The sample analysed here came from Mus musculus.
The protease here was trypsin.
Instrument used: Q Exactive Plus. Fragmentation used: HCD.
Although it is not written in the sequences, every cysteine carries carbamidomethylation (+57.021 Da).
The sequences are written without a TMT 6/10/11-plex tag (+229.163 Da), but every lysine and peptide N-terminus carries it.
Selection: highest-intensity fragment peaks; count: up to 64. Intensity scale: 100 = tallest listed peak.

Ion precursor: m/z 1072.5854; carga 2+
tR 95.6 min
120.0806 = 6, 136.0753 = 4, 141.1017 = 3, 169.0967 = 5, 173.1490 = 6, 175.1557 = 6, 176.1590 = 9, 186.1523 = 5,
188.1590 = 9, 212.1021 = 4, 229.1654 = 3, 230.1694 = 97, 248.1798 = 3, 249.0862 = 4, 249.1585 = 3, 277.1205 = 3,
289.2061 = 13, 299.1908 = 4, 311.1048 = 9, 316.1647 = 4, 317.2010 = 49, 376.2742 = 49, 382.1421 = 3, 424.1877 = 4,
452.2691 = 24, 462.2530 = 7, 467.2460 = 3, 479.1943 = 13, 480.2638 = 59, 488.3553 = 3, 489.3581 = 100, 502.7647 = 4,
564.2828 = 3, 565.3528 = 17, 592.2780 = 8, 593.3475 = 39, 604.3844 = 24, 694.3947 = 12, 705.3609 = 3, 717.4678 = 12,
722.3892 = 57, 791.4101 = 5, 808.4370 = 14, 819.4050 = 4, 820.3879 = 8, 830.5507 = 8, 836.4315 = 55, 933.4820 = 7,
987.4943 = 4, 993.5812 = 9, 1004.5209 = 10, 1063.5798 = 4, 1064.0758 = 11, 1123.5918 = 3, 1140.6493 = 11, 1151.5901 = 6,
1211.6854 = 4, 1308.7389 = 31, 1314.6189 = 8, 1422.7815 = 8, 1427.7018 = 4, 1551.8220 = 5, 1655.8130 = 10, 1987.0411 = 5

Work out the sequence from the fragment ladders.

Charge 2+ and m/z 1072.5854 put the neutral mass of the precursor at 2143.156 Da.

y series, C-terminal residue first, counted from water plus a proton (19.018):
y1 376.2742: +357.2564 = K(+229.16)
y2 489.3581: +113.0839 = L/I
y3 604.3844: +115.0263 = D
y4 717.4678: +113.0834 = L/I
y5 830.5507: +113.0829 = L/I
y6 993.5812: +163.0305 = M(+31.99)
y7 1140.6493: +147.0681 = F
y8 1211.6854: +71.0361 = A
y9 1308.7389: +97.0535 = P
y10 1422.7815: +114.0426 = N
y11 1551.8220: +129.0405 = E
What remains between the final y ion and the whole peptide (MH+)? 592.34 = a gap that this step does not resolve

b ions read from the N-terminal end; the starting point is a proton (1.007):
b1 317.2010: +316.1937 = S with the terminal +229.16
b2 480.2638: +163.0628 = Y
b3 593.3475: +113.0837 = L/I
b4 722.3892: +129.0417 = E
b5 836.4315: +114.0423 = N
b6 933.4820: +97.0505 = P
b7 1004.5209: +71.0389 = A
b8 1151.5901: +147.0692 = F
b9 1314.6189: +163.0288 = M(+31.99)
b10 1427.7018: +113.0829 = L/I
b12 1655.8130: +228.1112 = a gap consistent with D + L/I, or E + V, or M + P
From the last b ion up to MH+ less water: 470.34 = a gap consistent with K(+229.16) + L/I

matched_peptide = SYLENPAFM[Dioxidation]LLDLK; calculated_mass = 2143.164 Da. Note that the steps do not separate L from I.

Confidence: fairly high, 90%
Ion assignments: 120.0806 is imm F, 136.0753 is imm Y, 141.1017 is internal-PA-CO, 169.0967 is internal-PA, 212.1021 is internal-NP, 230.1694 is tag ion, 277.1205 is internal-M[Dioxidation]L, 289.2061 is a_1, 311.1048 is internal-FM[Dioxidation], 316.1647 is internal-PAF, 317.2010 is b_1, 376.2742 is y_1, 382.1421 is internal-AFM[Dioxidation], 424.1877 is internal-FM[Dioxidation]L, 452.2691 is a_2, 462.2530 is b_2-H2O, 479.1943 is internal-PAFM[Dioxidation], 480.2638 is b_2, 489.3581 is y_2, 565.3528 is a_3, 592.2780 is internal-PAFM[Dioxidation]L, 593.3475 is b_3, 604.3844 is y_3, 694.3947 is a_4, 705.3609 is internal-PAFM[Dioxidation]LL, 717.4678 is y_4, 722.3892 is b_4, 808.4370 is a_5, 819.4050 is b_5-NH3, 830.5507 is y_5, 836.4315 is b_5, 933.4820 is b_6, 987.4943 is b_7-NH3, 993.5812 is y_6, 1004.5209 is b_7, 1063.5798 is p-H2O^2, 1064.0758 is p-NH3^2, 1123.5918 is a_8, 1140.6493 is y_7, 1151.5901 is b_8, 1211.6854 is y_8, 1308.7389 is y_9, 1314.6189 is b_9, 1422.7815 is y_10, 1427.7018 is b_10, 1551.8220 is y_11, 1655.8130 is b_12